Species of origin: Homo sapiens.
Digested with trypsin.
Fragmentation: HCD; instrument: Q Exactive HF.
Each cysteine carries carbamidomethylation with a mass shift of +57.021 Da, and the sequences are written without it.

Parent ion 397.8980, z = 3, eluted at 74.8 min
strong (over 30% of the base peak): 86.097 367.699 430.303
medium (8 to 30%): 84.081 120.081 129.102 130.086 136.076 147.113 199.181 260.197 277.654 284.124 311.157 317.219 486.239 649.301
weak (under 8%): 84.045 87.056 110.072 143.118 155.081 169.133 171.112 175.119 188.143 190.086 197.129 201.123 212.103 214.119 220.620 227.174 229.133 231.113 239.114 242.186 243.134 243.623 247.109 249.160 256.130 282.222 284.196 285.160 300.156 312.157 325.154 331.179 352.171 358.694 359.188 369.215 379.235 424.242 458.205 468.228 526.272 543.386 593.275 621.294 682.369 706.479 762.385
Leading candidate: M(+15.99)KLD(-18.01)YILGLK
How sure: probable
Mods: oxidation on M1 and dehydration on D4
Error: -1.0 ppm
Intensity explained: 58%
Bonds covered: 6 of 9
Protein: Small ribosomal subunit protein uS4 (RPS9, P46781)
Location: 92-101
Organism: Homo sapiens
Precursor neutral mass: 1190.672 Da
Residues whose order the peaks leave open: M1-D4
Peak assignments: {"immonium K-NH3": 84.081, "immonium L/I": 86.097, "y1-H2O": 129.102, "y1-NH3": 130.086, "immonium Y": 136.076, "internal-LG-CO": 143.118, "y1": 147.113, "internal-LG": 171.112, "internal-IL-CO": 199.181, "internal-IL": 227.174, "y2-H2O": 242.186, "b4^2": 243.623, "y2": 260.197, "internal-ILG": 284.196, "y3": 317.219, "b5^2": 325.154, "y4": 430.303, "b4-H2O": 468.228, "b4": 486.239, "y5": 543.386, "b5": 649.301, "b6": 762.385}